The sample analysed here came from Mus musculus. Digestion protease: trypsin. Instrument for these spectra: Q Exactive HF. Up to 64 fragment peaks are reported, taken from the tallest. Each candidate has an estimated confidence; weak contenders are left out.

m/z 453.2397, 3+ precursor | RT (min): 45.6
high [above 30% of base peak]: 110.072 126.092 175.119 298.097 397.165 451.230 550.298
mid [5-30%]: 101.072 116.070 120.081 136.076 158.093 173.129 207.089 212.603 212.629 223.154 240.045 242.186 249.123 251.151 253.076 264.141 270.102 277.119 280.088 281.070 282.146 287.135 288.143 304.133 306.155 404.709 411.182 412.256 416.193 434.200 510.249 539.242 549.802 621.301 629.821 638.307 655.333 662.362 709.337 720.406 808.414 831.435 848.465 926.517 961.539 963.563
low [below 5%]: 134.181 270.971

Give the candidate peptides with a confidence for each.
VC(cam)HLQK(ac)VFER
Estimated confidence: secure, 99%

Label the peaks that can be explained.
ion	m/z
Q immonium	101.072
H immonium	110.072
F immonium	120.081
K(ac)-NH3 immonium	126.092
y1-NH3	158.093
y1	175.119
int HL-CO	223.154
int FE-CO	249.123
int HL	251.151
int C(cam)H-CO	270.102
int FE	277.119
y2-NH3	287.135
int C(cam)H	298.097
b3	397.165
b6²⁺	404.709
int C(cam)HL	411.182
int LQK(ac)	412.256
y3-NH3	434.200
y3	451.230
b4	510.249
int C(cam)HLQ	539.242
y8²⁺	549.802
y4	550.298
y9²⁺	629.821
b5	638.307
y5	720.406
b6	808.414
y6-NH3	831.435
y6	848.465
y7	961.539

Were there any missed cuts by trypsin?
None present.

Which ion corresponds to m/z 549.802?
Identity of m/z 549.802: y8²⁺ - the last 8 residues (HLQKVFER), charge 2+.